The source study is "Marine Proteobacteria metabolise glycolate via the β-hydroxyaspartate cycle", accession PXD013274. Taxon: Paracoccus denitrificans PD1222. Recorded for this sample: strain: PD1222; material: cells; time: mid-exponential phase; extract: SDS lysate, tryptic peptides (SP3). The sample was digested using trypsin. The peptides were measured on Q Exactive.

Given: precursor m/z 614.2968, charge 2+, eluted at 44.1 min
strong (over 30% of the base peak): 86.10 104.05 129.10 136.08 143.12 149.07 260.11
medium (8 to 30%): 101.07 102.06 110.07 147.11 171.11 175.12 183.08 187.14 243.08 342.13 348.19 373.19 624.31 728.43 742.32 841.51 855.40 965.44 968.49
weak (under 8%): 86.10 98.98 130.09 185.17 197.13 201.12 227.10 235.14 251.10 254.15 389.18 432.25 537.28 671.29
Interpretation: MQIIAC[Carbamidomethyl]YSNK (99%)
Molecular formula: C52H86N14O16S2 | Theoretical neutral mass: 1226.5788 Da | Precursor error: +0.2 ppm | Intensity explained: 62% | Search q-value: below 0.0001 | Neutral mass: 1226.579 Da
Peak annotations: Imm-L/I (86.10); Imm-Q (101.07); Imm-M (104.05); y1-H2O (129.10); y1-NH3 (130.09); Imm-Y (136.08); y1 (147.11); b2-NH3 (243.08); internal-YS (251.10); b2 (260.11); y3 (348.19); b3 (373.19); y5 (671.29); y6 (742.32); y7 (855.40); y8 (968.49)